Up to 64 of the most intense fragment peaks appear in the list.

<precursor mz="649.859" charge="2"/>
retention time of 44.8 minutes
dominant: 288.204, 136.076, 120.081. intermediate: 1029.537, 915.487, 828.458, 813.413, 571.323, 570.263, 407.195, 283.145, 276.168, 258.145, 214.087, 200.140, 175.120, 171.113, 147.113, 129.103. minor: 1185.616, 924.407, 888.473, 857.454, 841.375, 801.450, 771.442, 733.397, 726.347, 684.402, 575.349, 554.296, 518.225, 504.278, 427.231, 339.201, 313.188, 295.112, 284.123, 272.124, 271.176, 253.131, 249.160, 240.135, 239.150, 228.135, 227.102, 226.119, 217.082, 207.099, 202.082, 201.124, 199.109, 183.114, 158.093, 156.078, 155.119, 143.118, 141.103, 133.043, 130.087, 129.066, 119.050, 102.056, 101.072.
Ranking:
* IGVNSGSLPADIR: 0.99
Elemental formula: C55H95N17O19; Calculated mass: 1297.6990 Da; Share of listed intensity explained: 37%; From protein: 4-hydroxy-3-methylbut-2-en-1-yl diphosphate synthase (flavodoxin) (ispG, A0AA87TEH9); Residues: 134-146; Observed mass: 1297.703 Da; Order taken from the database: P9-D11
Interpreted peaks: 143.118 [a2], 158.093 [y1-17], 171.113 [b2], 175.120 [y1], 240.135 [int. GSL-18], 258.145 [int. GSL], 271.176 [y2-17], 284.123 [int. PAD], 288.204 [y2], 554.296 [y5-17], 571.323 [y5], 684.402 [y6], 771.442 [y7], 828.458 [y8], 915.487 [y9], 1029.537 [y10], 1185.616 [y12]

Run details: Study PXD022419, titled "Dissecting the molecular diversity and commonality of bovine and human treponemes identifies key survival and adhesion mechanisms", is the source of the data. The sample: organism: Treponema sp. T19; material: cell pellet. The protein sample was treated with trypsin for digestion. Data acquired on Q Exactive.